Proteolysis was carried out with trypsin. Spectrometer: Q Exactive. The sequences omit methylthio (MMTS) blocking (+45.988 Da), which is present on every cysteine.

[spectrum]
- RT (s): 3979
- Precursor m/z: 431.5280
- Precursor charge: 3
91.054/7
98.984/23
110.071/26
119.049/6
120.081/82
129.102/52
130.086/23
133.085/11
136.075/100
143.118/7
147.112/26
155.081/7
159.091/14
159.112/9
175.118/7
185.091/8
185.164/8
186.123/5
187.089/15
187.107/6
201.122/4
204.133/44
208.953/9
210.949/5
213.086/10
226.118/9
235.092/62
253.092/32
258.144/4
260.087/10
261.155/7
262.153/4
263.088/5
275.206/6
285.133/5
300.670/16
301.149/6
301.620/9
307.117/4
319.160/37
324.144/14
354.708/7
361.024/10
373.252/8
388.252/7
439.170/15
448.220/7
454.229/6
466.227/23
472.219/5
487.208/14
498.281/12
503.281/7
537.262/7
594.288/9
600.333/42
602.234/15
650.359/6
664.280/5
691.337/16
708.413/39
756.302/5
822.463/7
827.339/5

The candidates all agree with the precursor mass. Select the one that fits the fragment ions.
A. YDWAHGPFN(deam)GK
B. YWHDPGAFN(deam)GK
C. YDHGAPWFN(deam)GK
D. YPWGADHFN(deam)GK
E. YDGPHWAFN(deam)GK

B, YWHDPGAFN(deam)GK.

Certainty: 99%
Explained peaks:
110.071 → imm(H)
120.081 → imm(F)
129.102 → y1-H2O
130.086 → y1-NH3
136.075 → imm(Y)
147.112 → y1
155.081 → int(PG)
159.091 → imm(W)
185.091 → int(DP-CO)
186.123 → y2-H2O
187.107 → y2-NH3
204.133 → y2
213.086 → int(DP)
226.118 → int(PGA)
253.092 → int(HD)
301.149 → y3-H2O
301.620 → b4++
319.160 → y3
324.144 → int(WH)
439.170 → int(WHD)
448.220 → y4-H2O
466.227 → y4
472.219 → y9++
487.208 → b3
537.262 → y5
594.288 → y6
602.234 → b4
691.337 → y7
756.302 → b6
827.339 → b7